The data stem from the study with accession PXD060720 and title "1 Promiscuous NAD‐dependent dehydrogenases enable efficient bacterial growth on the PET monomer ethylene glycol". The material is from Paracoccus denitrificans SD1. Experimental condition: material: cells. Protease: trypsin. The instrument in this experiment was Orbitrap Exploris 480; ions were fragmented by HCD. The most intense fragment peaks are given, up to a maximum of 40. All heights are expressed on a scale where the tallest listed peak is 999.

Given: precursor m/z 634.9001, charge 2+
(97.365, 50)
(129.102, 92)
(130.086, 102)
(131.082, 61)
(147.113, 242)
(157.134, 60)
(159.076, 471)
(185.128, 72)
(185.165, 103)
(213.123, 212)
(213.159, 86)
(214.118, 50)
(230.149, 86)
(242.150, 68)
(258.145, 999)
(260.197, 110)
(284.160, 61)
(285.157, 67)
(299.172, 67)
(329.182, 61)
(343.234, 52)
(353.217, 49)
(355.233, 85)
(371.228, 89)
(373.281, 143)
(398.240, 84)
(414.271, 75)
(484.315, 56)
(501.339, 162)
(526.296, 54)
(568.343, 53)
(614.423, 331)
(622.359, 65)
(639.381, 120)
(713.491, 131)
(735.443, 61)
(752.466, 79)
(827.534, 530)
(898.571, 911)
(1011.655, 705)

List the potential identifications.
{"TGVLANVLQLLK": "high"}

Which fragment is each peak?
y1 at 147.113 | y2 at 260.197 | y3 at 373.281 | y4 at 501.339 | y5 at 614.423 | y6 at 713.491 | y7 at 827.534 | y7 2+ at 414.271 | y8 at 898.571 | y9 at 1011.655 | b2 at 159.076 | b3 at 258.145 | b4 at 371.228 | y1-H2O at 129.102 | y1-NH3 at 130.086 | y4-NH3 at 484.315 | b4-H2O at 353.217 | a2 at 131.082 | a3 at 230.149 | a4 at 343.234 | internal LA-CO at 157.134 | internal LA at 185.128 | internal VL-CO at 185.165 | internal VL at 213.159 | internal NV at 214.118 | internal LQ at 242.150 | internal ANV at 285.157 | internal LAN at 299.172 | internal LQL at 355.233 | internal VLAN at 398.240

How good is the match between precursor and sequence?
Referenced to the computed m/z of 634.9005, the error is -0.6 ppm.

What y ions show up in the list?
y1, y2, y3, y4, y5, y6, y7, y8 and y9.